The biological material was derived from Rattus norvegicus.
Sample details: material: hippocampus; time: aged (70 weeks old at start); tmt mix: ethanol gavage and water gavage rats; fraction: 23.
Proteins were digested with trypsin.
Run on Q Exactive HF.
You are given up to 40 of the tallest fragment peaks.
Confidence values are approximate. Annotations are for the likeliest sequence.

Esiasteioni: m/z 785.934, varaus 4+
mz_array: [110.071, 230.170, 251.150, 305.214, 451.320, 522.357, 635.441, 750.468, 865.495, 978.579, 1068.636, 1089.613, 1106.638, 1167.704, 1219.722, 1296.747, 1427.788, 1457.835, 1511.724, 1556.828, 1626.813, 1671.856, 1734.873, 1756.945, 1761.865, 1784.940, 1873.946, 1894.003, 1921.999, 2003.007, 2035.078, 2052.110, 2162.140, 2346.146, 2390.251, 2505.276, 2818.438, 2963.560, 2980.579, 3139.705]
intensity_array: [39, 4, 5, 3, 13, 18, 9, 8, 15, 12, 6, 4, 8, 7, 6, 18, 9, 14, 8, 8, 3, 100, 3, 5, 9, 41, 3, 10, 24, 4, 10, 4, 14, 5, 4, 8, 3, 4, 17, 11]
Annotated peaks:
y1: 451.320
y2: 522.357
y3: 635.441
y4: 750.468
y5: 865.495
y6: 978.579
y7: 1106.638
y8: 1219.722
b4: 1068.636
b5: 1167.704
b6: 1296.747
b7: 1427.788
b8: 1556.828
b9: 1671.856
b10: 1784.940
b11: 1921.999
b12: 2035.078
y7-NH3: 1089.613
a10: 1756.945
a11: 1894.003
internal LH: 251.150
imm H: 110.071
intact tag: 305.214
Possible peptides:
1. (+304.21)-K(+304.21)AMEVEMEDLHLQIDDIAK(+304.21) (confident, 99%)
Mods: a TMTpro tag on the N-terminus, a TMTpro tag on K1 and a TMTpro tag on K19; Share of listed intensity explained: 76%; Bonds covered: 15 of 18; Protein match: Unconventional myosin-XVIIIa (Myo18a, D3ZFD0); Position in protein: 1697-1715; Neutral mass: 3139.707 Da; Order not shown by the fragments: K1-E4